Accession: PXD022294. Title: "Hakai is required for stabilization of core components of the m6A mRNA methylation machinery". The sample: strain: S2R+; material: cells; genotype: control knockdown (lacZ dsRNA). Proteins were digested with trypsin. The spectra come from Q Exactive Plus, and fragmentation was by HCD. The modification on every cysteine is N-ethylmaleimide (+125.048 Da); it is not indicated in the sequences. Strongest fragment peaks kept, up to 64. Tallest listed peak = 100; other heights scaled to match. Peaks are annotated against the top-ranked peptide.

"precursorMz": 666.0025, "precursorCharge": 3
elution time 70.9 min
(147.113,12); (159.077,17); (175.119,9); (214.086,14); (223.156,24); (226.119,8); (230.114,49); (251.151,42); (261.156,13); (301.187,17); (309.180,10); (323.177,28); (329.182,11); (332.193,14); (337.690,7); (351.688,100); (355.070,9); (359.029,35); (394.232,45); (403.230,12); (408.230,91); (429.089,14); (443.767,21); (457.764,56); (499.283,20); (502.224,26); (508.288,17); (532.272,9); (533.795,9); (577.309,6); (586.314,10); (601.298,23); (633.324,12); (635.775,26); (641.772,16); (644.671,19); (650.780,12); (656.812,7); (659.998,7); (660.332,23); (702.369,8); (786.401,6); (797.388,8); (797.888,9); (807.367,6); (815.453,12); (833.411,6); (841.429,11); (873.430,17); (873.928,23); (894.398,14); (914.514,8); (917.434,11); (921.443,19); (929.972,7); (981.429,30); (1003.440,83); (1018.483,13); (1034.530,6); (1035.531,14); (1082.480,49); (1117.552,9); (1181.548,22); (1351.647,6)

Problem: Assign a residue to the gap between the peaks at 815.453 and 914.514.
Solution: Delta = 99.061; match: valine (V) (residue mass 99.068).

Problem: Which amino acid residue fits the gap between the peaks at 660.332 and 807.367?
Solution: The interval measures 147.035 and matches methionine (M) with oxidation, residue mass 147.035.

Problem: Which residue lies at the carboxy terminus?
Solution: Lysine, symbol K.

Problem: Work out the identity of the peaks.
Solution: {"y1": 147.113, "y2": 261.156, "y3": 332.193, "y4": 403.230, "y5": 532.272, "y6": 660.332, "y7": 807.367, "y8": 894.398, "y9": 981.429, "y10": 1082.480, "y11": 1181.548, "y13": 1351.647, "y17++": 873.430, "y18++": 929.972, "b2": 251.151, "b5": 508.288, "b6++": 323.177, "b7": 702.369, "b7++": 351.688, "b8": 815.453, "b8++": 408.230, "b9": 914.514, "b9++": 457.764, "b15++": 797.388, "y9-CH4SO": 917.434, "y10-CH4SO": 1018.483, "y11-CH4SO": 1117.552, "y17-CH4SO++": 841.429, "b10-H2O++": 499.283, "b12-H2O++": 586.314, "a2": 223.156, "p-CH4SO+++": 644.671, "p-H2O+++": 659.998, "b15++ 13C": 797.888, "y17++ 13C": 873.928}

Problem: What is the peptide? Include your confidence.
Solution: HLLGSHGLVTSSM[Oxidation]QEAANK
ID confidence: secure